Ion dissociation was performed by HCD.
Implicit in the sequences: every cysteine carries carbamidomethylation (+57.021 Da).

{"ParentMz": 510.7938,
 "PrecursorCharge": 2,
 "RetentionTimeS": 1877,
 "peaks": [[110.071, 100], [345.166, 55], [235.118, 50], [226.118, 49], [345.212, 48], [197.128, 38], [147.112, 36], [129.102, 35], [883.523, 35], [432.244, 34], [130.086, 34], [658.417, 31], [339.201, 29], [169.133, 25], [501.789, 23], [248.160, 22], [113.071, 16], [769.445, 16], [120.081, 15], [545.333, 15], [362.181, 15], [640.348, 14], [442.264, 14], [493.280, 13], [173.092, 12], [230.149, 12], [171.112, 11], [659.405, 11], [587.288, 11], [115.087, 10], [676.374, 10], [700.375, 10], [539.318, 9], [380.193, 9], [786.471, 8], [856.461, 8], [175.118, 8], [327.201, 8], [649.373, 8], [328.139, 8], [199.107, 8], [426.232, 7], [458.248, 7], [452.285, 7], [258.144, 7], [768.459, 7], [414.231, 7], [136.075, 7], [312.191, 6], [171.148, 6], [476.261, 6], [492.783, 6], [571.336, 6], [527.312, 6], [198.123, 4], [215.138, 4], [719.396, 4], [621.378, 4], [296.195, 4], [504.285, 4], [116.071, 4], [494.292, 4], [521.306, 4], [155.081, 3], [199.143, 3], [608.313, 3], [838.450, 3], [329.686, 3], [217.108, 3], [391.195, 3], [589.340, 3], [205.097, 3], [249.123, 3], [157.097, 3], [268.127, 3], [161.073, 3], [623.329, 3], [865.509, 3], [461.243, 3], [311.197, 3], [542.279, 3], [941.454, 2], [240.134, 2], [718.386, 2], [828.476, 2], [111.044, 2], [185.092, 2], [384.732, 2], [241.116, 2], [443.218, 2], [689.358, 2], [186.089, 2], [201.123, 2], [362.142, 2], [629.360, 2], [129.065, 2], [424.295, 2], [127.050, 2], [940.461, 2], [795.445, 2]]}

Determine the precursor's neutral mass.
Subtract 1.00728 from the m/z and multiply the result by 2: 1019.573 Da.

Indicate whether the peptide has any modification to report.
No modifications to list.

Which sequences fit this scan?
- HPQLLSPTK (high, 99%)

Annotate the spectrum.
147.112 -> y1, 248.160 -> y2, 345.212 -> y3, 432.244 -> y4, 545.333 -> y5, 658.417 -> y6, 786.471 -> y7, 883.523 -> y8, 442.264 -> y8^2, 235.118 -> b2, 476.261 -> b4, 589.340 -> b5, 676.374 -> b6, 129.102 -> y1-H2O, 130.086 -> y1-NH3, 230.149 -> y2-H2O, 327.201 -> y3-H2O, 414.231 -> y4-H2O, 527.312 -> y5-H2O, 768.459 -> y7-H2O, 769.445 -> y7-NH3, 384.732 -> y7-H2O^2, 865.509 -> y8-H2O, 217.108 -> b2-H2O, 345.166 -> b3-H2O, 458.248 -> b4-H2O, 571.336 -> b5-H2O, 329.686 -> b6-H2O^2, 856.461 -> b8-H2O, 501.789 -> prec-H2O^2, 157.097 -> int. SP-CO, 171.112 -> int. PT-CO, 185.092 -> int. SP, 198.123 -> int. PQ-CO, 199.107 -> int. PT, 201.123 -> int. LS, 226.118 -> int. PQ, 339.201 -> int. PQL, 452.285 -> int. PQLL, 539.318 -> int. PQLLS, 110.071 -> imm H